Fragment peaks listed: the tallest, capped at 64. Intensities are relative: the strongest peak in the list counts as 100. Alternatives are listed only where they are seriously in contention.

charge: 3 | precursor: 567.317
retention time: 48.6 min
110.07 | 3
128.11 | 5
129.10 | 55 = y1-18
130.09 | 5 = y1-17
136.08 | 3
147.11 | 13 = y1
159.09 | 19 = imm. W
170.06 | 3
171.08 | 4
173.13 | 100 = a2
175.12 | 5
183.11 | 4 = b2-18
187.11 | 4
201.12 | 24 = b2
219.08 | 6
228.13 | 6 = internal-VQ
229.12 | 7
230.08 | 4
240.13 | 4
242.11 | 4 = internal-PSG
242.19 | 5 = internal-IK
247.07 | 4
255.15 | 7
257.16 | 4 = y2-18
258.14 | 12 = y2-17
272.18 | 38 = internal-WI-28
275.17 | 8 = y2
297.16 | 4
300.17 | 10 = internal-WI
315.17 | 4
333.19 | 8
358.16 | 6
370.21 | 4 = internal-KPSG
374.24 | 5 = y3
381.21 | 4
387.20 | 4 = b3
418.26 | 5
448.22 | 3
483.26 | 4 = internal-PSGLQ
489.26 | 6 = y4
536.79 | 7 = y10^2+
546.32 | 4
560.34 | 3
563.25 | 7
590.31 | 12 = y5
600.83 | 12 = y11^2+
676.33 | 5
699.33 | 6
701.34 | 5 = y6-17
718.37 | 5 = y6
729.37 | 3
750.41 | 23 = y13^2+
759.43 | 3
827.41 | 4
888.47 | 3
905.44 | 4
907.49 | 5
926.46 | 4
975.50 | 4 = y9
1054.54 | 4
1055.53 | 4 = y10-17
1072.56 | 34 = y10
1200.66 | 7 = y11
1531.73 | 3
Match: TVWIKPSGLQTDVQK - 99%
Modifications: none
Calculated monoisotopic mass: 1698.9305 Da
Explained intensity: 74%
Protein: Integrator complex subunit 14 (INTS14, Q96SY0)
Location: 404-418
Precursor neutral mass: 1698.929 Da
Order taken from the database: T1-V2, S7-L9

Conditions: Source organism: Homo sapiens. Sample details: clinical group: histologically normal; time: adult; material: B cells; extract: basic reversed-phase peptide fractionation; method: basic reversed-phase fractionation, LTQ Orbitrap Elite; fraction: 17. The experiment used HCD for fragmentation.